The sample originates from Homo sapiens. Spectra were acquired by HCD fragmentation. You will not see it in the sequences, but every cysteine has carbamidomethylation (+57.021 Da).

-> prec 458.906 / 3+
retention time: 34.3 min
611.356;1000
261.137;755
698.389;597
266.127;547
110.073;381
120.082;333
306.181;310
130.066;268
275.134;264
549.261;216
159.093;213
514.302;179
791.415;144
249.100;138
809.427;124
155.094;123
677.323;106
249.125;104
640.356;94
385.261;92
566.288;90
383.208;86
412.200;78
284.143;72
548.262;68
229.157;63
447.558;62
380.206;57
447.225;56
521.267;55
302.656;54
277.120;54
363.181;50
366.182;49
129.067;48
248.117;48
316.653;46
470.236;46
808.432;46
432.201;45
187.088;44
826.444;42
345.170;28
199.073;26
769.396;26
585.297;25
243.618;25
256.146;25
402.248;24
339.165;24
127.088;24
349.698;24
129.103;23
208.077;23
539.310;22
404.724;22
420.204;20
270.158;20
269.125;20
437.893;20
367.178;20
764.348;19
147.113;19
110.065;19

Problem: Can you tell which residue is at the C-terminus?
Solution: It is leucine or isoleucine (L/I).

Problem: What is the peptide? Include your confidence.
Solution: HQPWQSPERPL
Match probability: 99%

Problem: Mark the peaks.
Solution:
immonium H: 110.073
immonium W: 159.093
y2: 229.157
b2-H2O: 248.117
b2-NH3: 249.100
int PW-CO: 256.146
b2: 266.127
b4++: 275.134
int PW: 284.143
y5++: 306.181
b5++: 339.165
b3-H2O: 345.170
y6++: 349.698
b3: 363.181
int PER: 383.208
y3: 385.261
y7-H2O++: 404.724
int QPW: 412.200
int SPER: 470.236
y4: 514.302
a4: 521.267
b4: 549.261
y5: 611.356
b5: 677.323
y6: 698.389
b6: 764.348
y7-H2O: 808.432
y7-NH3: 809.427
y7: 826.444

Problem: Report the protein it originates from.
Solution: Zinc phosphodiesterase ELAC protein 2 (ELAC2, Q9BQ52), residues 194 to 204.